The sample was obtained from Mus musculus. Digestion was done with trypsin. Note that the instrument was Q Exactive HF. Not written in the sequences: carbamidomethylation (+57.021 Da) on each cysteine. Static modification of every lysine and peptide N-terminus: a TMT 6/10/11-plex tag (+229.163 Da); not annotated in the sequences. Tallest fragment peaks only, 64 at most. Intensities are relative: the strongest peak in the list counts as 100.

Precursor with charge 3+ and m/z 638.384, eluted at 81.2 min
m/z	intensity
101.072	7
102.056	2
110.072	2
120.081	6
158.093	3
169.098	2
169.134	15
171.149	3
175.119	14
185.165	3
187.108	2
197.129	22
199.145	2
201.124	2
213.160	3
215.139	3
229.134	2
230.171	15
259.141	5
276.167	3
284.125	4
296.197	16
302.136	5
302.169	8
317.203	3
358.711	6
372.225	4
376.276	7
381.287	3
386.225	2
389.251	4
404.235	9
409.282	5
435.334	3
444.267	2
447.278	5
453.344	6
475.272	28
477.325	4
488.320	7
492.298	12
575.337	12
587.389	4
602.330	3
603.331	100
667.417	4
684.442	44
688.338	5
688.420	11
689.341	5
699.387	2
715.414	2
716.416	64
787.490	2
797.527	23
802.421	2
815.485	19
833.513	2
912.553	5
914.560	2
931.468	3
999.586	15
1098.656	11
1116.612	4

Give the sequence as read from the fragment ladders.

The precursor's neutral mass is 1912.130 Da, given m/z 638.384 and charge 3+.

y-ion ladder, read starting at the C-terminus, from H2O plus a proton (19.018):
y1 175.119: +156.101 = R
y2 276.167: +101.048 = T
y3 389.251: +113.084 = L/I
y4 488.320: +99.069 = V
y5 587.389: +99.069 = V
y6 684.442: +97.053 = P
y7 797.527: +113.085 = L/I
y8 912.553: +115.026 = D
y9 999.586: +87.033 = S
y10 1098.656: +99.070 = V
From the last y ion up to MH+: 814.48 = a gap of unknown composition

b series | from N-terminus | start H+ (1.007):
b1 317.203: +316.196 = S with the terminal +229.16
b2 404.235: +87.032 = S
b3 475.272: +71.037 = A
b4 603.331: +128.059 = Q
b5 716.416: +113.085 = L/I
b6 815.485: +99.069 = V
b7 914.560: +99.075 = V
b9 1116.612: +202.052 = a gap that could be D + S

So the match is SSAQLVVSDIPVVLTR, and its mass works out to 1912.120 Da. The ladders do not distinguish L from I.

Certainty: almost certain, 99%
Fragment matches: b4 (603.331), b5 (716.416), y6 (684.442), b3 (475.272), y7 (797.527), internal PV (197.129), b6 (815.485), internal PVV (296.197), tag ion (230.171), internal PV-CO (169.134), y9 (999.586), y1 (175.119), a4 (575.337), a5 (688.420), y10 (1098.656), b2 (404.235), y4 (488.320), immonium Q (101.072), internal IPVV (409.282), y8 (912.553), y2-NH3 (259.141), internal VSD (302.136), a3 (447.278), y3 (389.251), b9 (1116.612), internal VSD-H2O (284.125), y5 (587.389), y3-NH3 (372.225), y6-NH3 (667.417), b1 (317.203), internal LV-CO (185.165), y2 (276.167), internal LV (213.160), internal VV-CO (171.149), y1-NH3 (158.093), internal LT (215.139), b7 (914.560), a6 (787.490), internal VV (199.145), b2-H2O (386.225), internal VS (187.108), internal VS-H2O (169.098), b5-NH3 (699.387)